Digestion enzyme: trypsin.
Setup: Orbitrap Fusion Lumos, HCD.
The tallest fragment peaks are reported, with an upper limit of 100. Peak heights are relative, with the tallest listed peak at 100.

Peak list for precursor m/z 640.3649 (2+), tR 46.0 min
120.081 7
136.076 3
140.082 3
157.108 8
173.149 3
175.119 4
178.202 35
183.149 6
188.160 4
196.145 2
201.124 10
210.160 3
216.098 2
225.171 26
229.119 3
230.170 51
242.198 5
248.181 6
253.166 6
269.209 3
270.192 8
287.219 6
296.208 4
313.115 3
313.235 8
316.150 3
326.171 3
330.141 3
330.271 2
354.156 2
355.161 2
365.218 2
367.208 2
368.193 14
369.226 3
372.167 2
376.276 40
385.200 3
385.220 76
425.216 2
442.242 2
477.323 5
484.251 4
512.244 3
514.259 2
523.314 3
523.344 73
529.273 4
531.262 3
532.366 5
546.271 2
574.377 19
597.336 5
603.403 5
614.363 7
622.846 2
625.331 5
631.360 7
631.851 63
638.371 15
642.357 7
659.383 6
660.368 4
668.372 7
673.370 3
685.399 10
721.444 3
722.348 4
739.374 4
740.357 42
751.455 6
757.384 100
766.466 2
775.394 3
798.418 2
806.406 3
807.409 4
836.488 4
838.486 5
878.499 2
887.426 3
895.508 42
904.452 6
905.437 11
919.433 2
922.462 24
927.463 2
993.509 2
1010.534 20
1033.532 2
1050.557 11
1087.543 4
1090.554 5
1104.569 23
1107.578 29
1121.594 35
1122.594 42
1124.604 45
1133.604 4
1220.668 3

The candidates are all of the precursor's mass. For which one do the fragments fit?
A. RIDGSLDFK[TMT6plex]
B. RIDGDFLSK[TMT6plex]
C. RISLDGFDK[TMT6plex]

Candidate A, RIDGSLDFK[TMT6plex]. How many b and y ions does each candidate match? 14 for A, 8 for B and 6 for C.

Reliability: confident
Fragment ions:
mz,ion
757.384,b7
385.220,b3
523.344,y2
631.851,precursor-NH3²⁺
230.170,tag ion
895.508,y6
740.357,b7-NH3
376.276,y1
1010.534,y7
638.371,y3
368.193,b3-NH3
201.124,int. SL
270.192,b2
642.357,b6
120.081,imm. F
631.360,precursor-H2O²⁺
614.363,a6
904.452,b8
253.166,b2-NH3
751.455,y4
625.331,b6-NH3
838.486,y5
242.198,a2
529.273,b5
739.374,b7-H2O
887.426,b8-NH3
229.119,int. ID
512.244,b5-NH3
316.150,int. SLD
367.208,b3-H2O
425.216,b4-NH3
442.242,b4
993.509,y7-NH3